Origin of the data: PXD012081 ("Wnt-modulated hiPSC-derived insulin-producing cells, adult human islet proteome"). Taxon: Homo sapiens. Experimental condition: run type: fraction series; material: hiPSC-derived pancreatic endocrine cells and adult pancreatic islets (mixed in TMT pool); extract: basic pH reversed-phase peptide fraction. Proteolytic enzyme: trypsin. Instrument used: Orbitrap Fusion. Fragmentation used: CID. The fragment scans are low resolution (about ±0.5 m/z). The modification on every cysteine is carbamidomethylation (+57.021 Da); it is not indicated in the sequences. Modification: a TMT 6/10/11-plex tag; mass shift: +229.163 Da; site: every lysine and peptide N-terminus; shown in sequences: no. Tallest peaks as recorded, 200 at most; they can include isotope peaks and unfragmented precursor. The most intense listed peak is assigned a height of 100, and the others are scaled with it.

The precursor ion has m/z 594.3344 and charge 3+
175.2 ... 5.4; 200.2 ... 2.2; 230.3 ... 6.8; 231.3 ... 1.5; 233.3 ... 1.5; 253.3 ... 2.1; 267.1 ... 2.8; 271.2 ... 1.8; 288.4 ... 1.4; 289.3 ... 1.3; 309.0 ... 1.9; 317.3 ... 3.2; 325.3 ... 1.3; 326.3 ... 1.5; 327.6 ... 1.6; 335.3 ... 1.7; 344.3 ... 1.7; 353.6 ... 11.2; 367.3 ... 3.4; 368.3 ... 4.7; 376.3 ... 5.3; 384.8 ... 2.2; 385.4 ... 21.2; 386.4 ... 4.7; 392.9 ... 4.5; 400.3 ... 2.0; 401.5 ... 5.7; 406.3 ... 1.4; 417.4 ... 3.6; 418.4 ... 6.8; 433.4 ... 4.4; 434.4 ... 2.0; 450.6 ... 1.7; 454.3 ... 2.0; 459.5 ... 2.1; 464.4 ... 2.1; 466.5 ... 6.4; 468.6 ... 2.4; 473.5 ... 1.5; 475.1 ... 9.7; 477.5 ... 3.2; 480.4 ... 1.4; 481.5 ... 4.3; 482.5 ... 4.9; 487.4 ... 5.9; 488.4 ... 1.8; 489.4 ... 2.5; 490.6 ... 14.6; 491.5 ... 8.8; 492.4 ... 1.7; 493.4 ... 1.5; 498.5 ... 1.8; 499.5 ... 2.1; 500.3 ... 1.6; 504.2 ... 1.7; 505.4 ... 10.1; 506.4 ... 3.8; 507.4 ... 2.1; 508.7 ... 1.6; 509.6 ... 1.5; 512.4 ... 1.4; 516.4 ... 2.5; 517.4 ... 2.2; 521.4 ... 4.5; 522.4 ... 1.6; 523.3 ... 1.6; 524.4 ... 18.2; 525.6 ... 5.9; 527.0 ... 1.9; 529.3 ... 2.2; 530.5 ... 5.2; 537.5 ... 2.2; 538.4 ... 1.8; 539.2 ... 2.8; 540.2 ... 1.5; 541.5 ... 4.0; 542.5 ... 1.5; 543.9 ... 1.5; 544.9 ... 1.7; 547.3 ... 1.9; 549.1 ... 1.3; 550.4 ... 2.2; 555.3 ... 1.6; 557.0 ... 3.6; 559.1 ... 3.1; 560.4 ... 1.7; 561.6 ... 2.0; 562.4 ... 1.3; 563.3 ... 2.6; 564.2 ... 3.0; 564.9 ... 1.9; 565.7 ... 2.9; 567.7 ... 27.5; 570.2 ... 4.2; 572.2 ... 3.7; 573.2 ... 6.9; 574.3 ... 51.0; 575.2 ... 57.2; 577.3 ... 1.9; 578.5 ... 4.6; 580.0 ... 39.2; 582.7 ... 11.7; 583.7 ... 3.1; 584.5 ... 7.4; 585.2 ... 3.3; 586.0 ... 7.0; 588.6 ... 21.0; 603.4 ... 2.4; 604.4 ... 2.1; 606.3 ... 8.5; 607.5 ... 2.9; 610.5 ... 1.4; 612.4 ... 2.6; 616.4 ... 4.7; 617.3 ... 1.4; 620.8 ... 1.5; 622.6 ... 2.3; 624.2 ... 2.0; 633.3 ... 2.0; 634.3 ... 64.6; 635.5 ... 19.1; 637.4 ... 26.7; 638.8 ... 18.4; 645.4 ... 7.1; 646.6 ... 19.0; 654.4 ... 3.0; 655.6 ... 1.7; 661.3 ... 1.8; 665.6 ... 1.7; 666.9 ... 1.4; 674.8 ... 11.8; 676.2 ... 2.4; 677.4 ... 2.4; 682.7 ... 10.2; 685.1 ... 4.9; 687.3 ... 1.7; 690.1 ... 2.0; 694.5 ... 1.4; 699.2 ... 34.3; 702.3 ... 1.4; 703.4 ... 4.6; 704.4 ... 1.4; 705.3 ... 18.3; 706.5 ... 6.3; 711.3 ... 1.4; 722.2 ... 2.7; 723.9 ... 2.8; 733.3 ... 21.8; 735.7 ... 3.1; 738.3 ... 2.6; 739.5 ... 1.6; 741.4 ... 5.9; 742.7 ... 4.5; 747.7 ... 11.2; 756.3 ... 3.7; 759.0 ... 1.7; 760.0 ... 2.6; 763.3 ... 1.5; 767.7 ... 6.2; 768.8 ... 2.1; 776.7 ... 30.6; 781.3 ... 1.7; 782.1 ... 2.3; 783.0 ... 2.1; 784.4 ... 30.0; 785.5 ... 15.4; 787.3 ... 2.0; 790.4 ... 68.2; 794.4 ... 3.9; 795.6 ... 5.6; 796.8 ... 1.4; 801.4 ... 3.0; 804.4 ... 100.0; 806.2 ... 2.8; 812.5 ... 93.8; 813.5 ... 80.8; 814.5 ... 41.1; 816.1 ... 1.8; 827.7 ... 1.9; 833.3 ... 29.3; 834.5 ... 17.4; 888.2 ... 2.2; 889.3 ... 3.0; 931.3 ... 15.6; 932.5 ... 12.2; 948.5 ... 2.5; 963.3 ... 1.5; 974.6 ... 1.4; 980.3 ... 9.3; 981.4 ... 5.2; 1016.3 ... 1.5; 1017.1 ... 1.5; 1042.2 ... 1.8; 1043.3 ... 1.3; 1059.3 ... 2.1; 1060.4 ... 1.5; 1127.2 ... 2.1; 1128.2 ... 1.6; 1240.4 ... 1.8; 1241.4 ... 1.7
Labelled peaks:
y1 +R 175.2
y3 +PL 385.4
y4 +R 541.5
y5 +L 654.4
y7 2+ +FF 475.1
y9 2+ +AQ 574.3
y10 2+ +E 638.8
y11 2+ +S 682.7
y12 2+ +T 733.3
b2 +ST 418.4
b3 +S 505.4
b4 +E 634.3
b5 +A 705.3
b6 +Q 833.3
b7 +F 980.3
b7 2+ 490.6
b10 2+ +FLR 699.2
b11 2+ +P 747.7
b12 2+ +L 804.4
y4-NH3 524.4
y5-NH3 637.4
a4 606.3
precursor-H2O 3+ 588.6
y3 M+1 386.4
b3 M+1 506.4
y4-NH3 M+1 525.6
y4 M+1 542.5
b4 M+1 635.5
b5 M+1 706.5
b6 M+1 834.5
b7 M+1 981.4
Peptide: STSEAQFFLRPLR (0.99)
Explained intensity: 37%
Protein match: Contactin-associated protein 1 (CNTNAP1, P78357)
Position in protein: 765-777
Taxon: Homo sapiens
Order taken from the database: none